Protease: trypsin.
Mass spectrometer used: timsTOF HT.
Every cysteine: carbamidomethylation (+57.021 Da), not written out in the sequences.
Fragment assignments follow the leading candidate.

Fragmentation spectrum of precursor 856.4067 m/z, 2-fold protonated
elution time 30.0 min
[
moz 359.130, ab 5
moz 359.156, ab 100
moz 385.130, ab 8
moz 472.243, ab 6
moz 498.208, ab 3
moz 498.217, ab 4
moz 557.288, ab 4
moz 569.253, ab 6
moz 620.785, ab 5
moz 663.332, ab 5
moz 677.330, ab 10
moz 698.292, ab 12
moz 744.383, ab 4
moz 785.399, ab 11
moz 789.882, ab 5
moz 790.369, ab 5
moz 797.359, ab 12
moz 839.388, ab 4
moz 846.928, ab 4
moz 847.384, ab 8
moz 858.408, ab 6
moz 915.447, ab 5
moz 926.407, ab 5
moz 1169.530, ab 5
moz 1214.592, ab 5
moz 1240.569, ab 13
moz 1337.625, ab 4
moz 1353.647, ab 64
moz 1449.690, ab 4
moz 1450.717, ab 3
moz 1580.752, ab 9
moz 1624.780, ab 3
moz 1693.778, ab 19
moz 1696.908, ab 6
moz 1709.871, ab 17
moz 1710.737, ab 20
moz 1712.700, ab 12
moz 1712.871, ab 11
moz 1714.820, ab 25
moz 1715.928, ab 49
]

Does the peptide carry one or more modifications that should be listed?
No, none.

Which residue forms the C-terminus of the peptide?
Asparagine (N).

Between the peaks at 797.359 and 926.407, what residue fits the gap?
The distance between the peaks is 129.048, which fits the residue mass of glutamate (E), 129.043.

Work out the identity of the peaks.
[(359.156, "y3 +PEN"), (472.243, "y4 +I"), (915.447, "y8"), (1214.592, "y11 +AEV"), (1624.780, "y14 +HCI"), (385.130, "b3 +SHC"), (498.217, "b4 +I"), (569.253, "b5 +A"), (698.292, "b6 +E"), (797.359, "b7 +V"), (926.407, "b8 +E"), (1169.530, "b10 +KD"), (1240.569, "b11 +A"), (620.785, "b11++"), (1353.647, "b12 +I"), (677.330, "b12++"), (1450.717, "b13 +P"), (790.369, "b14++ +E"), (847.384, "precursor-H2O++")]

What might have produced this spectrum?
SHCIAEVEKDAIPEN
Confidence in the match: 99%

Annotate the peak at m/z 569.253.
That's b5 at m/z 569.253, in other words the first 5 residues (SHCIA), charge 1+.

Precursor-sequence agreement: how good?
Calculation gives m/z 856.4014, hence an error of +6.2 ppm.

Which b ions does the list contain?
b3, b4, b5, b6, b7, b8, b10, b11, b12, b13 and b14.